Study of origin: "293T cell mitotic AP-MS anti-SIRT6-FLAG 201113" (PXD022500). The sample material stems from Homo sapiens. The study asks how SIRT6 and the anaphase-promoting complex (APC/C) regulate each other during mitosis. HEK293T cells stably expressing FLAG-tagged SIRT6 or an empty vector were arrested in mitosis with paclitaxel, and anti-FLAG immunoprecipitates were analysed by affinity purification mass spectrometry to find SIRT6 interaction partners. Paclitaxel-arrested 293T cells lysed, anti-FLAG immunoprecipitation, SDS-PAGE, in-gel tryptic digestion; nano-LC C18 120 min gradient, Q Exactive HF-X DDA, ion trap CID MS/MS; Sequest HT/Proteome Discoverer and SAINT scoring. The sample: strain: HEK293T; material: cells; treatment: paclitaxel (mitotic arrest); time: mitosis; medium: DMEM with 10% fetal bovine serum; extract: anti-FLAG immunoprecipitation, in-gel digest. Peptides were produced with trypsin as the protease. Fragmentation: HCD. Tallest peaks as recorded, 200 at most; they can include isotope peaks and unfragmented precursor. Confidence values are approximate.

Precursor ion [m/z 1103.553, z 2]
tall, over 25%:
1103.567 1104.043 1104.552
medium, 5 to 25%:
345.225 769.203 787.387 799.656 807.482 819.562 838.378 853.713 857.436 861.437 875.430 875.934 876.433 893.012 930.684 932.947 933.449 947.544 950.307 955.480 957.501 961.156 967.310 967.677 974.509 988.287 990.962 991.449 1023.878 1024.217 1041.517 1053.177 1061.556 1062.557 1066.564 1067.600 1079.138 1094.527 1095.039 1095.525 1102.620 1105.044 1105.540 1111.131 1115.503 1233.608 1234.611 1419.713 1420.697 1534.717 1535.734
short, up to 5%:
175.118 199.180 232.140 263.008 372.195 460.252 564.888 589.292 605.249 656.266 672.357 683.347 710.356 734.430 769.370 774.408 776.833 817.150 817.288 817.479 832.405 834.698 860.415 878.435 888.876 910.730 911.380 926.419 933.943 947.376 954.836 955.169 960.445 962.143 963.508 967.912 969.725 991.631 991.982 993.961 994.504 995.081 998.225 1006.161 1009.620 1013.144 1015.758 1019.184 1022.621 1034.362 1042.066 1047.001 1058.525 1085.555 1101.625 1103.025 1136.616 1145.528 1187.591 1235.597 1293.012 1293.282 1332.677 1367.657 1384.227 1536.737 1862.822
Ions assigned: 175.12 y1 +R, 232.14 y2 +G, 345.23 y3 +L, 460.25 y4 +D, 589.29 y5 +E, 774.41 y7 +GK, 861.44 y8 +S, 974.51 y9 +L, 1061.56 y10 +S, 1233.61 y12 +GD, 1332.68 y13 +V, 1419.71 y14 +S, 710.36 y14^2, 1534.72 y15 +D, 875.43 y17^2 +SK, 932.95 y18^2 +D, 1047.00 y20^2 +LD, 672.36 b6, 787.39 b7 +D, 1145.53 b11, 957.50 y9-NH3, 769.37 b7-H2O, 955.48 b9-H2O, 199.18 a2, 1094.53 prec-H2O^2, 875.93 y17^2 iso1, 876.43 y17^2 iso2, 933.45 y18^2 iso1, 933.94 y18^2 iso2, 1062.56 y10 iso1, 1234.61 y12 iso1
Match: ILDDSKDSVGDSLSGKEDLGR
Reliability: very high, 99%
Mods: none | Chemical formula: C90H152N26O38 | Theoretical neutral mass: 2205.0761 Da | Cleavages seen: 16 of 20 | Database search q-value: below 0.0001 | Residues the ladder does not order: L2-D3, S5-K6, G10-D11, G15-K16